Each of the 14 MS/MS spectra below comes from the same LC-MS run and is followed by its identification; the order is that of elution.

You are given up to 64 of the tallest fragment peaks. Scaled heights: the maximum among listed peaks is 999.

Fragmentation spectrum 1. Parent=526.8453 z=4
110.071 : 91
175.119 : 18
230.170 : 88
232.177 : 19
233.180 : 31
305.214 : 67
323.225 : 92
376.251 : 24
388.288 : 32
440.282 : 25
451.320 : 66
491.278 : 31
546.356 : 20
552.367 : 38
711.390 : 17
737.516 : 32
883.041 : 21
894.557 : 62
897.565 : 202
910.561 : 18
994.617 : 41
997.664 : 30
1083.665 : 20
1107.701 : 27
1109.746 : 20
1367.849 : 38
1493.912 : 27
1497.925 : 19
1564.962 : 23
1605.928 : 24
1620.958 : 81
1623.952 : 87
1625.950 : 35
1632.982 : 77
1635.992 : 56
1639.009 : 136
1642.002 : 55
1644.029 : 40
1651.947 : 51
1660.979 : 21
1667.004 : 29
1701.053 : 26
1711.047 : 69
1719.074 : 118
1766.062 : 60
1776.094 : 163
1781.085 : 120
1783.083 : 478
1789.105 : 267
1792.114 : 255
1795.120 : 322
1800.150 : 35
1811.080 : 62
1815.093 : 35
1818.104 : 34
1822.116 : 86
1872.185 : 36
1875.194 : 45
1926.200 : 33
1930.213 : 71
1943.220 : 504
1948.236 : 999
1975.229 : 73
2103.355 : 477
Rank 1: [+304.2071]-K[+304.2071]QEINK[+304.2071]K[+304.2071]
Posterior probability: 90%
Assignments: 451.320 y1+ +K[+304.2071], 997.664 y3+ +NK[+304.2071], 1367.849 y6+ +QEI, 737.516 b1+ +[+304.2071]-K[+304.2071], 994.617 b3+ +QE, 1107.701 b4+ +I, 305.214 intact tag

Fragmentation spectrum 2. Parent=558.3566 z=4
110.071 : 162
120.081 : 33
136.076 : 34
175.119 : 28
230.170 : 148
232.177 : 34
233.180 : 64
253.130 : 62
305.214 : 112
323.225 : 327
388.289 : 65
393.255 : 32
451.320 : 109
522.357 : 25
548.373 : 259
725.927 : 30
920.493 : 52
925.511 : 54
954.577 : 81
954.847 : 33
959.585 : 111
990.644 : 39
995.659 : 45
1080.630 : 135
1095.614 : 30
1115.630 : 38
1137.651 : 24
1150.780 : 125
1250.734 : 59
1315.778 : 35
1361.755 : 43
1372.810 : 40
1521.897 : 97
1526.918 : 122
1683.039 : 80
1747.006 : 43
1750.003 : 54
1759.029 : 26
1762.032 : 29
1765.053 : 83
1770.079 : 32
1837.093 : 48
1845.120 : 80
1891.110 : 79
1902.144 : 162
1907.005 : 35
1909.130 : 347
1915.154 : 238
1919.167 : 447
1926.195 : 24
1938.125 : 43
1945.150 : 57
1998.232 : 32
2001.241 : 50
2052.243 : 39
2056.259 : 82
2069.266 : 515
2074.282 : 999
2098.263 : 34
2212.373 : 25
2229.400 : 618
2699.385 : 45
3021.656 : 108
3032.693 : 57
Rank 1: [+304.2071]-NK[+304.2071]NDGLK[+304.2071]PK[+304.2071]
Posterior probability: 90%
Assignments: 451.320 y1+ +K[+304.2071], 548.373 y2+ +P, 1150.780 y5+ +GLK[+304.2071], 1080.630 b4+, 1137.651 b5+ +G, 1250.734 b6+ +L, 1683.039 b7+ +K[+304.2071], 305.214 intact tag

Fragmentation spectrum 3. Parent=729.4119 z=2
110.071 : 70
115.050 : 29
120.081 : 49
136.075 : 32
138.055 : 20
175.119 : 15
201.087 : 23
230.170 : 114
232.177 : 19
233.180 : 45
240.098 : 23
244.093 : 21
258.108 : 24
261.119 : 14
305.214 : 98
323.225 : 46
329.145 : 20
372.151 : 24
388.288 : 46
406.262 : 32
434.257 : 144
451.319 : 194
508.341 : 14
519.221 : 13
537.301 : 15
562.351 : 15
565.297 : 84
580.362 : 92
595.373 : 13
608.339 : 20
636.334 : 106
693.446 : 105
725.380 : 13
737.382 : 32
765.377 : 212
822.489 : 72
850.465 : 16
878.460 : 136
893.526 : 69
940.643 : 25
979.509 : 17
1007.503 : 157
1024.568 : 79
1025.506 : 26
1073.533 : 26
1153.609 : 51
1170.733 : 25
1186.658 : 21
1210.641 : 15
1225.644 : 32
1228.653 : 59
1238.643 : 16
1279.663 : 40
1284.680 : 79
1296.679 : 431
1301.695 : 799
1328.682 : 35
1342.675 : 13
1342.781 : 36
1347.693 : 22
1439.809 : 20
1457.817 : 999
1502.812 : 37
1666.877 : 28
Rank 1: [+304.2071]-EMAELEK[+304.2071]
Posterior probability: 99%
Assignments: 451.319 y1+ +K[+304.2071], 580.362 y2+ +E, 693.446 y3+ +L, 822.489 y4+ +E, 893.526 y5+ +A, 1024.568 y6+ +M, 434.257 b1+ +[+304.2071]-E, 565.297 b2+ +M, 636.334 b3+ +A, 765.377 b4+ +E, 878.460 b5+ +L, 1007.503 b6+ +E, 562.351 y2-H2O+, 406.262 a1+, 537.301 a2+, 608.339 a3+, 737.382 a4+, 850.465 a5+, 979.509 a6+, 1457.817 p+, 305.214 intact tag

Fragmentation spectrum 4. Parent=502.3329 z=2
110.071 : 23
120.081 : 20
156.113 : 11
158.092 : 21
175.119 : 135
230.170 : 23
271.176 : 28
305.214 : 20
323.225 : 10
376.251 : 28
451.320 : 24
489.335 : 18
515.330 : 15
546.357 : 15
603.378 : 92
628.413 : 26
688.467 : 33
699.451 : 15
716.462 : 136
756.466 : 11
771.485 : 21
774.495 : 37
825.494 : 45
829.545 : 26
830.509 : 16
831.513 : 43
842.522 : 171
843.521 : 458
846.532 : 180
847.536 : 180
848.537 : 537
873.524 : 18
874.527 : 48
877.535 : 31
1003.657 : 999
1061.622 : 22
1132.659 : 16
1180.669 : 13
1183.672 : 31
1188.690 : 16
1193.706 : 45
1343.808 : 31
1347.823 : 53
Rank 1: [+304.2071]-ALGGLLR
Posterior probability: 90%
Assignments: 175.119 y1+ +R, 515.330 y5+, 628.413 y6+ +L, 376.251 b1+ +[+304.2071]-A, 489.335 b2+ +L, 546.357 b3+ +G, 603.378 b4+ +G, 716.462 b5+ +L, 829.545 b6+ +L, 158.092 y1-NH3+, 271.176 y2-NH3+, 688.467 a5+, 1003.657 p+, 305.214 intact tag

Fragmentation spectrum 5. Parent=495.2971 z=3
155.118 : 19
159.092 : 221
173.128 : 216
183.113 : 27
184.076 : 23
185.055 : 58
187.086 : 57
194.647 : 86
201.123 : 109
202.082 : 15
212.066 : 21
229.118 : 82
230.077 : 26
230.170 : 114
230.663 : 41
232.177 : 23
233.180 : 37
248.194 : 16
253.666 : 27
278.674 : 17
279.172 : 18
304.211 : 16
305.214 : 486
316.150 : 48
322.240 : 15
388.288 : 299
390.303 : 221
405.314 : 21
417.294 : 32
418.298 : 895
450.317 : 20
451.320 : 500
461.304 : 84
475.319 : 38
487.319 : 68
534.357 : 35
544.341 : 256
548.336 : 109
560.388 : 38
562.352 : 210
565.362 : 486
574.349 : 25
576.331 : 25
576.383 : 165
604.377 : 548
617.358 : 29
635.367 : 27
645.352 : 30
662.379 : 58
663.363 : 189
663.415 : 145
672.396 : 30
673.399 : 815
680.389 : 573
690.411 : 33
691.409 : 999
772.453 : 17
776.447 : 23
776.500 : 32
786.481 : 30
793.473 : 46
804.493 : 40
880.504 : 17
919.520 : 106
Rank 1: [+304.2071]-LWSLDNK[+304.2071]
Posterior probability: 99%
Assignments: 451.320 y1+ +K[+304.2071], 565.362 y2+ +N, 680.389 y3+ +D, 793.473 y4+ +L, 880.504 y5+ +S, 418.298 b1+ +[+304.2071]-L, 604.377 b2+ +W, 691.409 b3+ +S, 804.493 b4+ +L, 919.520 b5+ +D, 548.336 y2-NH3+, 662.379 y3-H2O+, 663.363 y3-NH3+, 776.447 y4-NH3+, 673.399 b3-H2O+, 786.481 b4-H2O+, 390.303 a1+, 576.383 a2+, 663.415 a3+, 776.500 a4+, 173.128 internal SL-CO, 183.113 internal SL-H2O, 201.123 internal SL, 202.082 internal DN-CO, 229.118 internal LD, 230.077 internal DN, 316.150 internal SLD, 159.092 immonium W, 305.214 intact tag

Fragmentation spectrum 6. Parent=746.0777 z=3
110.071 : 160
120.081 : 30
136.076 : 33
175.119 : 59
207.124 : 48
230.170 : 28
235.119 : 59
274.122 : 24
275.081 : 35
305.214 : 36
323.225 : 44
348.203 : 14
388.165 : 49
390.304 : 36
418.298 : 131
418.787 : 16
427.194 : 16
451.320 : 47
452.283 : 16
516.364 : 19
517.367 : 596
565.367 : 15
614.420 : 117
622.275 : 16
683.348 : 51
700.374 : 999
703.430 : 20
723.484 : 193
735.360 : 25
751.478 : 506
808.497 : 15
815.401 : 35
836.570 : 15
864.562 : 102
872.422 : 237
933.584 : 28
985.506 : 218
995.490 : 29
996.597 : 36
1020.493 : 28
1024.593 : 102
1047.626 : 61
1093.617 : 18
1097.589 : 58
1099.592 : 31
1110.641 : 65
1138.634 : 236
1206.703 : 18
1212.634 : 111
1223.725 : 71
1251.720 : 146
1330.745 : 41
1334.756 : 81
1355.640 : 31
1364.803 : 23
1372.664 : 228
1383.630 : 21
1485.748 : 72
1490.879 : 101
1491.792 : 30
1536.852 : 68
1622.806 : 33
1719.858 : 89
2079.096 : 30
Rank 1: [+304.2071]-IVPHIC[+57.0215]NLLGDPNSQVR
Posterior probability: 99%
Assignments: 175.119 y1+ +R, 700.374 y6+, 815.401 y7+ +D, 872.422 y8+ +G, 985.506 y9+ +L, 1212.634 y11+ +NL, 1372.664 y12+ +C[+57.0215], 1485.748 y13+ +I, 1622.806 y14+ +H, 1719.858 y15+ +P, 418.298 b1+ +[+304.2071]-I, 517.367 b2+ +V, 614.420 b3+ +P, 751.478 b4+ +H, 864.562 b5+ +I, 1024.593 b6+ +C[+57.0215], 1138.634 b7+ +N, 1251.720 b8+ +L, 1364.803 b9+ +L, 1536.852 b11+ +GD, 683.348 y6-NH3+, 1355.640 y12-NH3+, 390.304 a1+, 723.484 a4+, 836.570 a5+, 996.597 a6+, 1110.641 a7+, 1223.725 a8+, 207.124 internal PH-CO, 235.119 internal PH, 274.122 internal IC[+57.0215], 275.081 internal C[+57.0215]N, 348.203 internal PHI, 388.165 internal IC[+57.0215]N, 427.194 internal PNSQ, 622.275 internal PHIC[+57.0215]N, 735.360 internal PHIC[+57.0215]NL, 110.071 immonium H, 305.214 intact tag

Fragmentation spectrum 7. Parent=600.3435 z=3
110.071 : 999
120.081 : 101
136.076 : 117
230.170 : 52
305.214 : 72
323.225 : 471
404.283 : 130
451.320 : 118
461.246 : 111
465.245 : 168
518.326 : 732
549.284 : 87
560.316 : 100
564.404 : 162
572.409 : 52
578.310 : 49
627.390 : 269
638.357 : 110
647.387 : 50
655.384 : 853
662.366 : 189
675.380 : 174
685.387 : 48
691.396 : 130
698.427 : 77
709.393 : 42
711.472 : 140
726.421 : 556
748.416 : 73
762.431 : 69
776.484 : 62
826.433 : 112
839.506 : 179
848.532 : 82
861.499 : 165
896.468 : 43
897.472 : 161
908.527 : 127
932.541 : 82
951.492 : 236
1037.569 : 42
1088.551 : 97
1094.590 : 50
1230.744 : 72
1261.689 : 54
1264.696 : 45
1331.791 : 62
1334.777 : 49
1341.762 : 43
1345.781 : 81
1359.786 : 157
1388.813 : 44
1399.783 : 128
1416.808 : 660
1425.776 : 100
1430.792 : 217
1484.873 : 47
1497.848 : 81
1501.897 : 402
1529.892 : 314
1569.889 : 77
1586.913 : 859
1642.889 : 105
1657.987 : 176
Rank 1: [+304.2071]-C[+57.0215]PLFEHFLK[+304.2071]
Posterior probability: 99%
Assignments: 451.320 y1+ +K[+304.2071], 564.404 y2+ +L, 711.472 y3+ +F, 848.532 y4+ +H, 1334.777 y8+, 465.245 b1+ +[+304.2071]-C[+57.0215], 675.380 b3+ +PL, 951.492 b5+ +FE, 1088.551 b6+ +H, 647.387 a3+, 110.071 immonium H, 120.081 immonium F, 305.214 intact tag

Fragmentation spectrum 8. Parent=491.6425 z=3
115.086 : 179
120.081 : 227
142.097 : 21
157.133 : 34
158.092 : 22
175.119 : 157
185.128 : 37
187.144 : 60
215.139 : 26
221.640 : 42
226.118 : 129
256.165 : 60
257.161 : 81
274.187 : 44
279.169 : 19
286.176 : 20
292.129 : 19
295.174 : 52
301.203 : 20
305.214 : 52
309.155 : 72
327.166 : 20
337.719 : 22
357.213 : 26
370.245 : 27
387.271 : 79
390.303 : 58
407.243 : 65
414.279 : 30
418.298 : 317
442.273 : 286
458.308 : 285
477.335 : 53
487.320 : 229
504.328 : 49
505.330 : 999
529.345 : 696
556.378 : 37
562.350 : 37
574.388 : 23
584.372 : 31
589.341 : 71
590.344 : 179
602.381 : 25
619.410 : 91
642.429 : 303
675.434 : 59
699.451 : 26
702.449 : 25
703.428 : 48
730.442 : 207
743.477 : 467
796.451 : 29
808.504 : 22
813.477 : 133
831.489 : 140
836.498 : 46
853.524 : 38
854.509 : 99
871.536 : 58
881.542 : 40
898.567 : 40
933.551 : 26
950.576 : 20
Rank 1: [+304.2071]-LSPQTLAAIVR
Posterior probability: 99%
Assignments: 175.119 y1+ +R, 274.187 y2+ +V, 387.271 y3+ +I, 458.308 y4+ +A, 529.345 y5+ +A, 642.429 y6+ +L, 743.477 y7+ +T, 871.536 y8+ +Q, 418.298 b1+ +[+304.2071]-L, 505.330 b2+ +S, 602.381 b3+ +P, 730.442 b4+ +Q, 831.489 b5+ +T, 158.092 y1-NH3+, 257.161 y2-NH3+, 370.245 y3-NH3+, 853.524 y8-H2O+, 854.509 y8-NH3+, 950.576 y9-H2O+, 487.320 b2-H2O+, 584.372 b3-H2O+, 813.477 b5-H2O+, 390.303 a1+, 477.335 a2+, 574.388 a3+, 702.449 a4+, 157.133 internal LA-CO, 185.128 internal LA, 187.144 internal TL-CO, 215.139 internal TL, 226.118 internal PQ, 256.165 internal LAA, 286.176 internal TLA, 309.155 internal PQT-H2O, 327.166 internal PQT, 357.213 internal TLAA, 305.214 intact tag

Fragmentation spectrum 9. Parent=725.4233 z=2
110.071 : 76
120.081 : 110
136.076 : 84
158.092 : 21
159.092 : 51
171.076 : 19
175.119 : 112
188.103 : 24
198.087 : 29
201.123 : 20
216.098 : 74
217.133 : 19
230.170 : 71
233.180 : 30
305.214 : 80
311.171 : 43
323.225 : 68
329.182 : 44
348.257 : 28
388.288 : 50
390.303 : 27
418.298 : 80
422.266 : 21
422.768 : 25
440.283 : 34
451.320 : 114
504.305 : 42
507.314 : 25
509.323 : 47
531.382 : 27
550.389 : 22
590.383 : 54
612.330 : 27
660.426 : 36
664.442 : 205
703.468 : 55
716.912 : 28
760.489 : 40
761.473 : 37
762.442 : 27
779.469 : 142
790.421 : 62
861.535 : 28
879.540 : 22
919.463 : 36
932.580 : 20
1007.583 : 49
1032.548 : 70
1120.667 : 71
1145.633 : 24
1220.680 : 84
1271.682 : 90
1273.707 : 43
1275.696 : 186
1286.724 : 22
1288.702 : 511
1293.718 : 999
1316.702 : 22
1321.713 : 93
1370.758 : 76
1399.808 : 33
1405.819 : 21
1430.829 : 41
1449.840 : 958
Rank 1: [+304.2071]-LIETLSQWR
Posterior probability: 90%
Assignments: 175.119 y1+ +R, 790.421 y6+, 919.463 y7+ +E, 1032.548 y8+ +I, 418.298 b1+ +[+304.2071]-L, 531.382 b2+ +I, 660.426 b3+ +E, 761.473 b4+ +T, 158.092 y1-NH3+, 390.303 a1+, 716.912 p-NH3++, 1449.840 p+, 159.092 immonium W, 305.214 intact tag

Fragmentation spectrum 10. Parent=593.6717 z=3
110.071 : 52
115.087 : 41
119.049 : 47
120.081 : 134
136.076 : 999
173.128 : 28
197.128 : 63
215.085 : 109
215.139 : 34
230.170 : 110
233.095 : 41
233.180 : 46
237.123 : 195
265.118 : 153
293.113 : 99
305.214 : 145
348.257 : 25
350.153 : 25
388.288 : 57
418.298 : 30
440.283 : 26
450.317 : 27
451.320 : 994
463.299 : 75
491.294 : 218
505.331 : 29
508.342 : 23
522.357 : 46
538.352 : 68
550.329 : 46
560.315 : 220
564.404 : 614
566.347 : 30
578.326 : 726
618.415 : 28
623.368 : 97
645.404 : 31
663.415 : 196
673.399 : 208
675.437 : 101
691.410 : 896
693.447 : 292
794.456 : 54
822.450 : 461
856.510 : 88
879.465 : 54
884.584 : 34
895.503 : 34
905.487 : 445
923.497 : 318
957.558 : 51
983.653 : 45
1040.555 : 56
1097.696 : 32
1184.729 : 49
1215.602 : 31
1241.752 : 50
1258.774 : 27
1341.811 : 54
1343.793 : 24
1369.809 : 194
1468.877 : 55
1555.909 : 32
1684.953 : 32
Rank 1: [+304.2071]-WSIMTYELK[+304.2071]
Posterior probability: 99%
Assignments: 451.320 y1+ +K[+304.2071], 564.404 y2+ +L, 693.447 y3+ +E, 856.510 y4+ +Y, 957.558 y5+ +T, 491.294 b1+ +[+304.2071]-W, 578.326 b2+ +S, 691.410 b3+ +I, 822.450 b4+ +M, 923.497 b5+ +T, 1215.602 b7+ +YE, 675.437 y3-H2O+, 560.315 b2-H2O+, 673.399 b3-H2O+, 905.487 b5-H2O+, 463.299 a1+, 550.329 a2+, 663.415 a3+, 794.456 a4+, 895.503 a5+, 215.085 internal MT-H2O, 233.095 internal MT, 237.123 internal TY-CO, 265.118 internal TY, 293.113 internal YE, 136.076 immonium Y, 305.214 intact tag

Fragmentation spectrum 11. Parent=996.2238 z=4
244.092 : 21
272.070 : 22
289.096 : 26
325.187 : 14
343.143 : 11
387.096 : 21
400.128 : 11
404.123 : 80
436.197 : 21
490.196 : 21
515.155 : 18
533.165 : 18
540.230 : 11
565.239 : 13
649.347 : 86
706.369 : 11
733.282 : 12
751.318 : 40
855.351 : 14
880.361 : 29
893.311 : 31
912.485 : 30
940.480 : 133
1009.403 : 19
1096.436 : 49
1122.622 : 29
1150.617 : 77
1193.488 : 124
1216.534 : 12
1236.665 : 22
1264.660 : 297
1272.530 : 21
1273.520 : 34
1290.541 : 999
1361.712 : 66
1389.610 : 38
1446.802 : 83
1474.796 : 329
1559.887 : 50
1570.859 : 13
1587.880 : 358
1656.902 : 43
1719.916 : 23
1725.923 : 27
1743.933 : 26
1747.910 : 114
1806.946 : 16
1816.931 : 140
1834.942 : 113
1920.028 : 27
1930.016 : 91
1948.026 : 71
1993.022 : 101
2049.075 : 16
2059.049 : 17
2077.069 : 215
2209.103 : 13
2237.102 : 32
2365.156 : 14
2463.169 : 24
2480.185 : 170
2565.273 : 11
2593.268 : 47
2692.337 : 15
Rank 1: [+304.2071]-TQDGPHPINPLIC[+57.0215]SLEC[+57.0215]QDLVPPSEEWETC[+57.0215]R
Posterior probability: 99%
Assignments: 436.197 y3+ +TC[+57.0215]R, 565.239 y4+ +E, 751.318 y5+ +W, 880.361 y6+ +E, 1009.403 y7+ +E, 1096.436 y8+ +S, 1193.488 y9+ +P, 1290.541 y10+ +P, 1389.610 y11+ +V, 649.347 b3+ +[+304.2071]-TQD, 706.369 b4+ +G, 940.480 b6+ +PH, 1150.617 b8+ +PI, 1264.660 b9+ +N, 1361.712 b10+ +P, 1474.796 b11+ +L, 1587.880 b12+ +I, 1747.910 b13+ +C[+57.0215], 1834.942 b14+ +S, 1948.026 b15+ +L, 2077.069 b16+ +E, 2237.102 b17+ +C[+57.0215], 2365.156 b18+ +Q, 2480.185 b19+ +D, 2593.268 b20+ +L, 2692.337 b21+ +V, 1272.530 y10-H2O+, 1273.520 y10-NH3+, 1570.859 b12-NH3+, 1816.931 b14-H2O+, 1930.016 b15-H2O+, 2059.049 b16-H2O+, 2463.169 b19-NH3+, 912.485 a6+, 1122.622 a8+, 1236.665 a9+, 1446.802 a11+, 1559.887 a12+, 1719.916 a13+, 1806.946 a14+, 1920.028 a15+, 2049.075 a16+, 2209.103 a17+, 2565.273 a20+, 244.092 internal QD, 289.096 internal C[+57.0215]Q, 325.187 internal PIN, 404.123 internal C[+57.0215]QD, 490.196 internal C[+57.0215]SLE, 533.165 internal EC[+57.0215]QD, 540.230 internal PPSEE

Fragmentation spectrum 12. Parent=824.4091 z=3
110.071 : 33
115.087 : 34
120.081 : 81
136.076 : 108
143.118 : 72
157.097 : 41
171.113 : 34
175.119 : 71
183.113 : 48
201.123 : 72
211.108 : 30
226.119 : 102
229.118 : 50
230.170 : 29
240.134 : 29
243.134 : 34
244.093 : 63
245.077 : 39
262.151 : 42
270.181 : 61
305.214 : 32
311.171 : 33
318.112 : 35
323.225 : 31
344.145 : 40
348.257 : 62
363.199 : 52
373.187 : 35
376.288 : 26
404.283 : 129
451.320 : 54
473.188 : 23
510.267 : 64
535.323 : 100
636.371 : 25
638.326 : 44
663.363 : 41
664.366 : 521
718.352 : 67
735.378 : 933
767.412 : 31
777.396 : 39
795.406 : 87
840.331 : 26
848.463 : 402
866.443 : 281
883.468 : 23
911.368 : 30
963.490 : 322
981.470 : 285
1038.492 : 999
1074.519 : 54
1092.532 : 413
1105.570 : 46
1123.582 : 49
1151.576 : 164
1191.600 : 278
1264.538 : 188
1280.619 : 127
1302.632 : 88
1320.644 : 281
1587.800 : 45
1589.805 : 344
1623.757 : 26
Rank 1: [+304.2071]-VMEMADGIEVEDLPQFTSR
Posterior probability: 99%
Assignments: 175.119 y1+ +R, 262.151 y2+ +S, 363.199 y3+ +T, 510.267 y4+ +F, 638.326 y5+ +Q, 735.378 y6+ +P, 848.463 y7+ +L, 963.490 y8+ +D, 1092.532 y9+ +E, 1191.600 y10+ +V, 1320.644 y11+ +E, 404.283 b1+ +[+304.2071]-V, 535.323 b2+ +M, 664.366 b3+ +E, 795.406 b4+ +M, 866.443 b5+ +A, 981.470 b6+ +D, 1038.492 b7+ +G, 1151.576 b8+ +I, 1280.619 b9+ +E, 1623.757 b12+ +VED, 718.352 y6-NH3+, 1074.519 y9-H2O+, 1302.632 y11-H2O+, 777.396 b4-H2O+, 376.288 a1+, 636.371 a3+, 767.412 a4+, 1123.582 a8+, 143.118 internal GI-CO, 171.113 internal GI, 201.123 internal EV-CO, 211.108 internal EV-H2O, 226.119 internal PQ, 229.118 internal EV, 243.134 internal IE, 244.093 internal ADG, 245.077 internal ED, 318.112 internal MAD, 344.145 internal VED, 373.187 internal PQF, 473.188 internal EVED, 120.081 immonium F, 305.214 intact tag

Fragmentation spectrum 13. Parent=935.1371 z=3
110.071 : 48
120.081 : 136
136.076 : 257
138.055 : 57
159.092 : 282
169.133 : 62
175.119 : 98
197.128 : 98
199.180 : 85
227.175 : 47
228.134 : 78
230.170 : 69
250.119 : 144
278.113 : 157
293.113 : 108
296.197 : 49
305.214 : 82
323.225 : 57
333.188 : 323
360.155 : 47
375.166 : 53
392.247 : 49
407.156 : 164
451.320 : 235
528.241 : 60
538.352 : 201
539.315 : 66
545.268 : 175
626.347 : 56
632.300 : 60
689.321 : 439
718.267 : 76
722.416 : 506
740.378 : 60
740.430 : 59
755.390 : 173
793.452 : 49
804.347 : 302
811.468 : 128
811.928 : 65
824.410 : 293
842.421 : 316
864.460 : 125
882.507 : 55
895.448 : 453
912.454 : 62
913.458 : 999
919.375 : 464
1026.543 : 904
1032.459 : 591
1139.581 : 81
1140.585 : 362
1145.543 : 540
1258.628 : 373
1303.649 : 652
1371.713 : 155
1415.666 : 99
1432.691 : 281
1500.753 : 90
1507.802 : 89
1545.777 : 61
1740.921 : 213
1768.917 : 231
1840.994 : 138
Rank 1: [+304.2071]-SFSESAINYEIIIIDDGSPDGTR
Posterior probability: 99%
Assignments: 175.119 y1+ +R, 333.188 y3+ +GT, 545.268 y5+ +PD, 632.300 y6+ +S, 689.321 y7+ +G, 804.347 y8+ +D, 919.375 y9+ +D, 1032.459 y10+ +I, 1145.543 y11+ +I, 1258.628 y12+ +I, 1371.713 y13+ +I, 1500.753 y14+ +E, 392.247 b1+ +[+304.2071]-S, 539.315 b2+ +F, 626.347 b3+ +S, 755.390 b4+ +E, 842.421 b5+ +S, 913.458 b6+ +A, 1026.543 b7+ +I, 1140.585 b8+ +N, 1303.649 b9+ +Y, 1432.691 b10+ +E, 1545.777 b11+ +I, 528.241 y5-NH3+, 824.410 b5-H2O+, 895.448 b6-H2O+, 1415.666 b10-NH3+, 199.180 internal II-CO, 227.175 internal II, 228.134 internal IN, 250.119 internal NY-CO, 278.113 internal NY, 293.113 internal YE, 407.156 internal NYE, 120.081 immonium F, 136.076 immonium Y, 305.214 intact tag

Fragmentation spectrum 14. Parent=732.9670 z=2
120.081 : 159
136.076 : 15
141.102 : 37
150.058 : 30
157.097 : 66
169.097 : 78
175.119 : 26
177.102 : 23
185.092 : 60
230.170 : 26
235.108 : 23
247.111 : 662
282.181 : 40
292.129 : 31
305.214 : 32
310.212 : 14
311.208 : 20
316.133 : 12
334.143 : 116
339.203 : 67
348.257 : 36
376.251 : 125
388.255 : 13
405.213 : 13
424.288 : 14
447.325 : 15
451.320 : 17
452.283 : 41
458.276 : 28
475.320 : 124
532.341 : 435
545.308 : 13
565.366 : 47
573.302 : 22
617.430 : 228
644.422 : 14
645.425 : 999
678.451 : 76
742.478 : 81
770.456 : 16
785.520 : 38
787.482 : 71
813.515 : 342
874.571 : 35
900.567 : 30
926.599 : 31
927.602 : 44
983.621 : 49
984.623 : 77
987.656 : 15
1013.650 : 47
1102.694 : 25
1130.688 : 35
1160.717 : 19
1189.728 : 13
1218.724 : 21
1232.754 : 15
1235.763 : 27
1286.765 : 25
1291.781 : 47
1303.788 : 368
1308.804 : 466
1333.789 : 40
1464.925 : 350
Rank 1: [+304.2071]-FLLPVLVGFR
Posterior probability: 90%
Assignments: 175.119 y1+ +R, 787.482 y7+, 900.567 y8+ +L, 1013.650 y9+ +L, 452.283 b1+ +[+304.2071]-F, 565.366 b2+ +L, 678.451 b3+ +L, 874.571 b5+ +PV, 987.656 b6+ +L, 770.456 y7-NH3+, 424.288 a1+, 1464.925 p+, 120.081 immonium F, 305.214 intact tag

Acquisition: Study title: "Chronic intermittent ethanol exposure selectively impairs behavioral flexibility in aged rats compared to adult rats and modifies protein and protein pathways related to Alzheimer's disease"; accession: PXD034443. Species: Rattus norvegicus. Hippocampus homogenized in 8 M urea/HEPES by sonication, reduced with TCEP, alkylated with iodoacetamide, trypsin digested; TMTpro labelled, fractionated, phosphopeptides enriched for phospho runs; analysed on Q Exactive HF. Experimental condition: material: hippocampus; time: young adult (8 weeks old at start); tmt mix: ethanol gavage and water gavage rats; fraction: 17. For digestion, trypsin was used. What were the spectra measured on? Q Exactive HF.